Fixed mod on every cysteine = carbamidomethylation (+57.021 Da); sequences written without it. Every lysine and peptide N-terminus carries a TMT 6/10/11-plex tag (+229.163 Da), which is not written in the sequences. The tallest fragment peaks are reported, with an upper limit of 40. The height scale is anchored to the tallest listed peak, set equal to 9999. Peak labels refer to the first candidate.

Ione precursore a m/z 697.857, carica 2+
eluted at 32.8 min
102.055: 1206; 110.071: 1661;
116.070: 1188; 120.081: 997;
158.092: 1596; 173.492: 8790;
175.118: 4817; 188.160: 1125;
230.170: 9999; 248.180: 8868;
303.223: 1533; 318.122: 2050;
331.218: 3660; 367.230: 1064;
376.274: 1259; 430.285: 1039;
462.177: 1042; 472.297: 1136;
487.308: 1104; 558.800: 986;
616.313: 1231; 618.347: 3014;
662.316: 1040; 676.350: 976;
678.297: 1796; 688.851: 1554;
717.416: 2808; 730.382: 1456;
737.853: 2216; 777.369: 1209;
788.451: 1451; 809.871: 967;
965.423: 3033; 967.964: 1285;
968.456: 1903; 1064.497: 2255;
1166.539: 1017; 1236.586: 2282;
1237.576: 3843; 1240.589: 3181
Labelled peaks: 175.118 = y1, 678.297 = y6, 777.369 = y7, 965.423 = y9, 1064.497 = y10, 331.218 = b1, 430.285 = b2, 487.308 = b3, 618.347 = b4, 717.416 = b5, 788.451 = b6, 158.092 = y1-17, 318.122 = y2-17, 462.177 = y4-17, 303.223 = a1, 688.851 = parent-18^2+, 230.170 = tag ion
Likeliest peptide: TVGMVAQGSCR (99%)
Chemical formula: C53[13C]4H100N17[15N]O18S2
Monoisotopic mass: 1393.7009 Da
Share of listed intensity explained: 47%
Order not shown by the fragments: Q7-C10

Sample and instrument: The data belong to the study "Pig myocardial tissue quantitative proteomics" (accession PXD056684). The origin of the sample is Sus scrofa domesticus. Recorded for this sample: strain: Large White; material: myocardial tissue. The protein sample was treated with trypsin for digestion. Peptides were fragmented with HCD and the spectra were recorded on Orbitrap Fusion.